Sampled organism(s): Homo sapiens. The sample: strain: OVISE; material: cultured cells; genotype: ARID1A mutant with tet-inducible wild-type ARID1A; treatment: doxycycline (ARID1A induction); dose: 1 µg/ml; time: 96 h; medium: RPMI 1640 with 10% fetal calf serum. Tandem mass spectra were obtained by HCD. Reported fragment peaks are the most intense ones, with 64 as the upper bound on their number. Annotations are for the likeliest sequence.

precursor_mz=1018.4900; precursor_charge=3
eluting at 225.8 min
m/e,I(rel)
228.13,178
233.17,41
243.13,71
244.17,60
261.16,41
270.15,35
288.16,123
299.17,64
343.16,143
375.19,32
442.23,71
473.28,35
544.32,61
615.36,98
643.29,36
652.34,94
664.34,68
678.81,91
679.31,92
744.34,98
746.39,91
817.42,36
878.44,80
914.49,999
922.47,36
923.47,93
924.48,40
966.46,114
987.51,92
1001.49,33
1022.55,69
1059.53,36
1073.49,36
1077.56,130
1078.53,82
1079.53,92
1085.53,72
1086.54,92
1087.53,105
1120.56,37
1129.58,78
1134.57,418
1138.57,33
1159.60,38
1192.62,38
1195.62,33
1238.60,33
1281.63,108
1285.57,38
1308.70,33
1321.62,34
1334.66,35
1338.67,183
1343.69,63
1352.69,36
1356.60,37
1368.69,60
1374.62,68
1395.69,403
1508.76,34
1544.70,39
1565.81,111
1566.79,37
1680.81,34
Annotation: internal IN at 228.13; internal EL at 243.13; internal AIN at 299.17; y4 at 473.28; y5 at 544.32; y6 at 615.36; b7 at 744.34; y7 at 746.39; y8 at 817.42; y9 at 914.49; b10 at 1073.49; y10 at 1077.56; y11 at 1134.57; y12 at 1281.63; b12-H2O at 1285.57; y13-NH3 at 1321.62; y13 at 1338.67; b13-H2O at 1356.60; b13 at 1374.62; y14 at 1395.69; y15 at 1508.76; b15 at 1544.70; y16 at 1565.81
Top hit: WTEAGAQSELETALGIGGFGYPAMAAINAR selected as M+1, probability 0.90
Modified residues: none
Molecular formula: C135H206N36O43S
Calculated mass: 3051.4760 Da
Backbone bonds with an ion: 16 of 29
Measured neutral mass: 3052.448 Da (M+1 peak)